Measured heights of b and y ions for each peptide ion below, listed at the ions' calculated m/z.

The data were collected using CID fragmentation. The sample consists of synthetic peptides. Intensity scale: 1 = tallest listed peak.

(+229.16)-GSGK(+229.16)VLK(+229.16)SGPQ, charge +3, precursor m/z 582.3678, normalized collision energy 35
244.129 = 0.36 (y2)
394.755 = 0.55 (b4²⁺)
429.766 = 0.36 (y6²⁺)
431.245 = 0.27 (b3)
444.289 = 1.00 (b5²⁺)
500.831 = 0.73 (b6²⁺)
657.929 = 0.18 (y8²⁺)
679.460 = 0.73 (b7²⁺)
686.440 = 0.45 (y9²⁺)
722.976 = 0.55 (b8²⁺)
729.956 = 0.64 (y10²⁺)
745.441 = 0.45 (y5)
751.487 = 0.82 (b9²⁺)
788.503 = 0.45 (b4)
800.013 = 0.18 (b10²⁺)
858.525 = 0.45 (y6)
957.593 = 0.18 (y7)
1000.656 = 0.18 (b6)

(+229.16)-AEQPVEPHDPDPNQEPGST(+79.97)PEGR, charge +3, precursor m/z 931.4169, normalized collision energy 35
430.250 = 0.06 (b2)
440.682 = 0.02 (y8²⁺)
458.236 = 0.29 (y4)
505.203 = 0.01 (y9²⁺)
558.308 = 0.15 (b3)
559.296 = 0.10 (b8²⁺)
616.809 = 0.50 (b9²⁺)
639.250 = 0.01 (y5)
655.361 = 0.02 (b4)
665.335 = 0.03 (b10²⁺)
674.780 = 0.04 (y12²⁺)
722.849 = 0.88 (b11²⁺)
726.282 = 0.04 (y6)
732.294 = 0.01 (y13²⁺)
754.430 = 0.12 (b5)
771.375 = 0.03 (b12²⁺)
780.820 = 0.11 (y14²⁺)
783.303 = 0.05 (y7)
828.397 = 0.06 (b13²⁺)
838.333 = 0.04 (y15²⁺)
880.356 = 0.33 (y8)
883.472 = 1.00 (b6)
906.863 = 0.08 (y16²⁺)
955.389 = 0.23 (y17²⁺)
956.947 = 0.55 (b15²⁺)
980.525 = 0.02 (b7)
1005.474 = 0.04 (b16²⁺)
1009.399 = 0.01 (y9)
1019.911 = 0.01 (y18²⁺)
1033.984 = 0.03 (b17²⁺)
1069.445 = 0.02 (y19²⁺)
1077.500 = 0.04 (b18²⁺)
1117.584 = 0.09 (b8)
1168.007 = 0.01 (b19²⁺)
1216.534 = 0.02 (b20²⁺)
1232.611 = 0.25 (b9)
1251.500 = 0.07 (y11)
1281.055 = 0.06 (b21²⁺)
1309.566 = 0.02 (b22²⁺)
1329.664 = 0.01 (b10)
1348.553 = 0.33 (y12)
1444.691 = 0.12 (b11)
1463.580 = 0.04 (y13)
1560.633 = 0.10 (y14)
1675.660 = 0.01 (y15)

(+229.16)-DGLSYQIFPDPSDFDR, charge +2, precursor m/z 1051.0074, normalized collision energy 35
345.197 = 0.03 (b1)
402.219 = 0.02 (b2)
437.214 = 0.06 (y3)
515.303 = 0.03 (b3)
602.335 = 0.02 (b4)
604.783 = 0.01 (y10²⁺)
736.326 = 1.00 (y6)
765.398 = 0.04 (b5)
851.353 = 0.01 (y7)
878.912 = 0.01 (y15²⁺)
893.457 = 0.10 (b6)
948.406 = 0.12 (y8)
1006.541 = 0.17 (b7)
1095.474 = 0.06 (y9)
1153.609 = 0.17 (b8)
1208.558 = 0.03 (y10)
1250.662 = 0.01 (b9)
1336.617 = 0.01 (y11)
1365.689 = 0.64 (b10)
1499.680 = 0.02 (y12)
1586.712 = 0.02 (y13)
1664.801 = 0.03 (b13)
1756.818 = 0.03 (y15)
1926.896 = 0.02 (b15)

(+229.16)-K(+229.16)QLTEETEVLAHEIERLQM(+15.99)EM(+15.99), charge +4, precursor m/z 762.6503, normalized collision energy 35
295.096 = 0.05 (y2)
414.789 = 0.02 (b3²⁺)
442.131 = 0.05 (y3)
465.313 = 0.02 (b4²⁺)
529.834 = 0.05 (b5²⁺)
570.190 = 0.02 (y4)
587.428 = 0.05 (b1)
594.355 = 0.10 (b6²⁺)
613.352 = 0.34 (b12³⁺)
644.879 = 0.07 (b7²⁺)
656.367 = 0.83 (b13³⁺)
674.305 = 0.17 (y10²⁺)
683.274 = 0.05 (y5)
694.061 = 0.27 (b14³⁺)
706.994 = 0.05 (y17³⁺)
709.401 = 1.00 (b8²⁺)
737.075 = 0.27 (b15³⁺)
740.677 = 0.12 (y18³⁺)
789.109 = 0.46 (b16³⁺)
815.900 = 0.41 (y13²⁺)
821.058 = 0.02 (y20³⁺)
826.804 = 0.41 (b17³⁺)
828.571 = 0.05 (b3)
839.375 = 0.05 (y6)
850.995 = 0.32 (b11²⁺)
869.490 = 0.63 (b18³⁺)
918.502 = 0.37 (b19³⁺)
930.945 = 0.05 (y15²⁺)
961.516 = 0.37 (b20³⁺)
968.418 = 0.10 (y7)
984.046 = 0.02 (b13²⁺)
1081.502 = 0.12 (y8)
1210.544 = 0.10 (y9)
1347.603 = 0.02 (y10)

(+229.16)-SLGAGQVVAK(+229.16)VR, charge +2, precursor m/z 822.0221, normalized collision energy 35
274.187 = 0.02 (y2)
317.202 = 0.18 (b1)
430.286 = 0.21 (b2)
487.308 = 0.32 (b3)
514.843 = 0.02 (y7²⁺)
543.353 = 0.03 (y8²⁺)
558.345 = 0.27 (b4)
578.872 = 0.02 (y9²⁺)
607.383 = 0.07 (y10²⁺)
615.366 = 0.10 (b5)
631.445 = 0.09 (y3)
663.925 = 0.15 (y11²⁺)
685.432 = 0.27 (b10²⁺)
702.482 = 0.24 (y4)
734.966 = 0.36 (b11²⁺)
743.425 = 1.00 (b6)
801.551 = 0.33 (y5)
842.493 = 0.20 (b7)
900.619 = 0.20 (y6)
941.562 = 0.19 (b8)
1012.599 = 0.07 (b9)
1028.678 = 0.10 (y7)
1085.699 = 0.38 (y8)
1156.736 = 0.24 (y9)
1213.758 = 0.50 (y10)
1326.842 = 0.21 (y11)
1369.857 = 0.11 (b10)
1468.925 = 0.32 (b11)